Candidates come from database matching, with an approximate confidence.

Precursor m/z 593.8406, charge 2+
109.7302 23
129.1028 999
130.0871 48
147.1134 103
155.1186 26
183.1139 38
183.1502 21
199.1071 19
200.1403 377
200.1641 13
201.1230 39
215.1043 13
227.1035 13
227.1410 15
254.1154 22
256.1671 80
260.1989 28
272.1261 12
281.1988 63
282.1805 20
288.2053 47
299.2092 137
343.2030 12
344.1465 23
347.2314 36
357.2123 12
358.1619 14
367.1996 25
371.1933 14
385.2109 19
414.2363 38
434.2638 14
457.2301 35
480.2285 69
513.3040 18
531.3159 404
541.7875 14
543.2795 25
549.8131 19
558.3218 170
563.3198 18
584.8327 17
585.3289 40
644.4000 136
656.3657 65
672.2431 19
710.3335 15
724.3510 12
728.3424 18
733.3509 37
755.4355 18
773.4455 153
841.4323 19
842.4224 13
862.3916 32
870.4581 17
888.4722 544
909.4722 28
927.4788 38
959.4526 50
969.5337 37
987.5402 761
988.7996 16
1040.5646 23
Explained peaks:
147.1134 y1
260.1989 y2
347.2314 y3
434.2638 y4
531.3159 y5
644.4000 y6
773.4455 y7
888.4722 y8
987.5402 y9
558.3218 y10++
200.1403 b2
299.2092 b3
414.2363 b4
543.2795 b5
656.3657 b6
927.4788 b9
1040.5646 b10
129.1028 y1-H2O
130.0871 y1-NH3
513.3040 y5-H2O
755.4355 y7-H2O
870.4581 y8-H2O
969.5337 y9-H2O
549.8131 y10-NH3++
183.1139 b2-NH3
281.1988 b3-H2O
282.1805 b3-NH3
909.4722 b9-H2O
584.8327 parent-H2O++
585.3289 parent-NH3++
201.1230 SI internal
215.1043 VD internal
254.1154 PSS-H2O internal
272.1261 PSS internal
344.1465 VDE internal
358.1619 DEL internal
385.2109 LPSS internal
457.2301 VDEL internal
Proposed peptide: AKVDELPSSIK
Reliability: very high, 99%
Other possibilities: n/a
Modified residues: none
Formula: C52H91N13O18
Calculated monoisotopic mass: 1185.6605 Da
Mass error: +5.2 ppm
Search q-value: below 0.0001
Protein match: Large ribosomal subunit protein bL12 (rplL, A0A4P6HZR0)
Stretches of unproven order: none

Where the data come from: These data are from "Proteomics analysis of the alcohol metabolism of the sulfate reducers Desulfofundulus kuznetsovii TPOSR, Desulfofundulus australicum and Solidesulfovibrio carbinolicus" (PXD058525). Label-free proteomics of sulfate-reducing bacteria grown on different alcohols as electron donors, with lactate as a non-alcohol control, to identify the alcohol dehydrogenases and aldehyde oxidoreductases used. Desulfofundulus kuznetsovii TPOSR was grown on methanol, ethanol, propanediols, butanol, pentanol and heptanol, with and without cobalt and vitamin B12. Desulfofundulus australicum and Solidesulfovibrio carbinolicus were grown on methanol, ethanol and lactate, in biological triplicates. Conditions of this sample: material: cells; genotype: wild type; treatment: electron donor: methanol; dose: 20 mM; medium: sulfate basal medium with cobalt and vitamin B12; time: mid-exponential phase. The peptides result from digestion with trypsin. Instrument: Orbitrap Exploris 480, HCD.